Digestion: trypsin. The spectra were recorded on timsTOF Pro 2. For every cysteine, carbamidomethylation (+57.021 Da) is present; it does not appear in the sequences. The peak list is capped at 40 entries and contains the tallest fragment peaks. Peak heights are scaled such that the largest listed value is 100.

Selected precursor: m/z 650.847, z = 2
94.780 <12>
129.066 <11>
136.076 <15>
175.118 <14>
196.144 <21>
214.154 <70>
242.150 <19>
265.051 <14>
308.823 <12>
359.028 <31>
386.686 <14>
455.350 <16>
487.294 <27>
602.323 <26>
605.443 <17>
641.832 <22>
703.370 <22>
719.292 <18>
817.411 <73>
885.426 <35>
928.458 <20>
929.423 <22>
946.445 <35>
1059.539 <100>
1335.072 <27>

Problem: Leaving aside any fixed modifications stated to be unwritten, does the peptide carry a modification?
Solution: No.

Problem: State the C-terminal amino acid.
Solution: It is arginine (R).

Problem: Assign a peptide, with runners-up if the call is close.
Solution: QILENTDAGIAR 99%

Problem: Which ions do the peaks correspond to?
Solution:
mz,ion
129.066,int AG
175.118,y1
214.154,a2
242.150,b2
487.294,y5
602.323,y6
641.832,precursor-H2O^2
703.370,y7
817.411,y8
885.426,b8
929.423,y9-NH3
1059.539,y10